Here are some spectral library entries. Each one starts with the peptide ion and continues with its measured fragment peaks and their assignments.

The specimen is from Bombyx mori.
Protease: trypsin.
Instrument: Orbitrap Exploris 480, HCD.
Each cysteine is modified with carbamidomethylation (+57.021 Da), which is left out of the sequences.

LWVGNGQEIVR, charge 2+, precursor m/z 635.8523
132.082=106
141.103=805
157.098=12 "int VG"
159.093=168 "W immonium"
170.061=29
175.120=136 "y1"
186.129=19
187.088=211
227.156=19
228.290=17
241.136=35
255.153=16
257.161=12 "y2-NH3"
258.162=119 "int WV-CO"
269.130=15
272.178=525 "a2"
272.216=18
274.189=61 "y2"
286.157=24 "int WV"
300.140=13
300.173=664 "b2"
343.177=14 "int WVG"
387.275=53 "y3"
399.244=15 "b3"
439.200=13
516.318=36 "y4"
585.268=13
644.379=25 "y5"
701.399=120 "y6"
798.421=22 "y7-NH3"
815.443=119 "y7"
855.440=69 "y8-NH3"
872.465=927 "y8"
872.687=22
873.261=19
883.426=12
953.525=20 "y9-H2O"
954.511=64 "y9-NH3"
971.533=1000 "y9"
1157.612=34 "y10"
Confidence: 0.99

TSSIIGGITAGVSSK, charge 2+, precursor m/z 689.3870
147.114=523 "y1"
159.114=522
165.140=325
173.130=219
175.120=331
185.166=331
187.109=679
189.089=206 "b2"
193.135=630
201.089=173
201.125=206
213.143=820
227.068=282
240.100=250
241.137=696
245.078=742
258.110=757 "b3-H2O"
266.163=177
269.133=344
276.121=213 "b3"
284.172=361
286.178=366 "int ITA"
321.179=258 "y3"
340.153=318
343.201=178 "int GITA"
358.165=241
371.194=381 "b4-H2O"
451.270=206
477.270=201 "y5"
649.357=258 "y7"
673.299=248
819.464=210 "y9"
820.360=418
876.486=1000 "y10"
949.417=403
981.496=499
989.573=570 "y11"
1020.454=414
1094.576=271
1111.571=813
Confidence: 0.99

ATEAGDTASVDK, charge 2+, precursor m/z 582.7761
129.103=1000 "y1-H2O"
130.087=530 "y1-NH3"
136.077=662
143.082=269
145.098=457 "a2"
147.114=736 "y1"
155.082=543 "b2-H2O"
171.077=226
173.093=516 "b2"
180.103=396
185.093=348
188.104=525
203.104=196
216.099=264
261.128=212
262.141=222 "y2"
266.164=214
281.126=275
284.126=408 "b3-H2O"
284.174=393
310.178=367
423.180=363
435.135=188
437.255=216
448.245=269 "y4"
464.700=471
470.208=497
491.687=220
513.211=329
521.723=386
530.728=517
620.333=277 "y6"
633.277=180
744.308=626
762.319=533
772.305=238
792.380=629 "y8"
828.328=347
863.416=606 "y9"
992.463=289 "y10"
Confidence: 0.99

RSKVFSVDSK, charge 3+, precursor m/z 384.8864
120.082=354 "F immonium"
129.103=337 "y1-H2O"
130.087=131 "y1-NH3"
136.077=100
143.083=74
145.062=50
147.114=203 "y1"
155.083=105
158.093=60
159.114=431
161.093=72
169.135=61
173.093=87
175.120=462
183.078=53
183.150=56
187.109=198
211.145=53
222.160=113
227.152=70 "b4-H2O++"
234.147=234 "y2"
244.168=75
254.115=54
273.121=64
284.678=178
295.694=108
325.190=60
349.176=74 "y3"
372.238=121 "b3"
437.217=69
443.313=67
471.301=102
524.249=74
535.277=95 "y5"
568.350=112
581.274=671
650.291=62
651.292=77
668.305=1000
682.346=67 "y6"
Confidence: 0.99

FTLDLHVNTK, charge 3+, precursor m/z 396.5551
128.108=78
129.103=210 "y1-H2O"
130.087=209 "y1-NH3"
147.114=331 "y1"
176.108=206
186.089=94
187.145=356
191.119=701
201.088=58
201.124=57
215.141=48
219.114=237
221.130=118 "a2"
226.083=48
244.094=97
260.199=217
297.122=134
299.173=60
299.670=69 "y5++"
315.132=487
330.168=64
331.236=124
343.126=60
358.175=78
362.206=94 "b3"
366.180=93
386.169=460
445.280=199
454.234=49
461.274=109 "y4"
465.252=45
471.260=58
499.254=55
556.311=142
557.306=48
574.323=547
598.334=105 "y5"
645.361=1000
711.417=53 "y6"
826.448=127 "b7"
Confidence: 0.99